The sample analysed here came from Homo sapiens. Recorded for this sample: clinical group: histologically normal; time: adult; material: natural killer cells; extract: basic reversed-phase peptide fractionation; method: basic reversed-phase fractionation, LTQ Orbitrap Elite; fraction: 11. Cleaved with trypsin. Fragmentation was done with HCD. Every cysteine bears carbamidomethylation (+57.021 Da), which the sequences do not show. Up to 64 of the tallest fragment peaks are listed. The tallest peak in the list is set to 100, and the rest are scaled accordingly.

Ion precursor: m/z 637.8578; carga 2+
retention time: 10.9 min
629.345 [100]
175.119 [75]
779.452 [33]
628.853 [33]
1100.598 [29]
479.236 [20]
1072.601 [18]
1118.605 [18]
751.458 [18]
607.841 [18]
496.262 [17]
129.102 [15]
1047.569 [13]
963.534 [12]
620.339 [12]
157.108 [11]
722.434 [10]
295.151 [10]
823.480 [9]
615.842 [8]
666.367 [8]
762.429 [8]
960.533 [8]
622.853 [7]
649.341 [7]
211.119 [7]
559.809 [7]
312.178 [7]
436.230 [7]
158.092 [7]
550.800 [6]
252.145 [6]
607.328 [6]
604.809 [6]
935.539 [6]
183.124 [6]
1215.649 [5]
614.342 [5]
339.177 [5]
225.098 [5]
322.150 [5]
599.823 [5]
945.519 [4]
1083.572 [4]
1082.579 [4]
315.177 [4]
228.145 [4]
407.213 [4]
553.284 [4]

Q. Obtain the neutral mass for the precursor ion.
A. Computed: 1273.701 Da. Method: (m/z − 1.00728) × 2.

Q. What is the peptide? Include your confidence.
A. RASHTLLPSHR
Probability: 99%

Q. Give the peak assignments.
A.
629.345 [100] precursor-NH3^2
175.119 [75] y1
779.452 [33] b7
628.853 [33] precursor-H2O^2
1100.598 [29] b10
479.236 [20] y4-NH3
1072.601 [18] a10
1118.605 [18] y10
751.458 [18] a7
607.841 [18] ?
496.262 [17] y4
129.102 [15] ?
1047.569 [13] y9
963.534 [12] b9
620.339 [12] ?
157.108 [11] y1-H2O
722.434 [10] y6
295.151 [10] y2-NH3
823.480 [9] y7
615.842 [8] ?
666.367 [8] b6
762.429 [8] b7-NH3
960.533 [8] y8
622.853 [7] ?
649.341 [7] b6-NH3
211.119 [7] b2-NH3
559.809 [7] y10^2
312.178 [7] y2
436.230 [7] ?
158.092 [7] y1-NH3
550.800 [6] b10^2
252.145 [6] ?
607.328 [6] ?
604.809 [6] ?
935.539 [6] a9
183.124 [6] ?
1215.649 [5] ?
614.342 [5] ?
339.177 [5] ?
225.098 [5] internal-SH
322.150 [5] internal-PSH
599.823 [5] ?
945.519 [4] b9-H2O
1083.572 [4] b10-NH3
1082.579 [4] b10-H2O
315.177 [4] b3
228.145 [4] b2
407.213 [4] ?
553.284 [4] b5

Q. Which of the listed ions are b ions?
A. b2, b3, b5, b6, b7, b9 and b10.

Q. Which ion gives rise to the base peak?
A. mz=629.345; ion=precursor-NH3^2; description=the whole peptide after loss of ammonia

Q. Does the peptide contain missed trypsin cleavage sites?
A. Missed after R1; count 1.

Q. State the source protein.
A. Apoptotic chromatin condensation inducer in the nucleus (ACIN1, Q9UKV3), residues 559 to 569.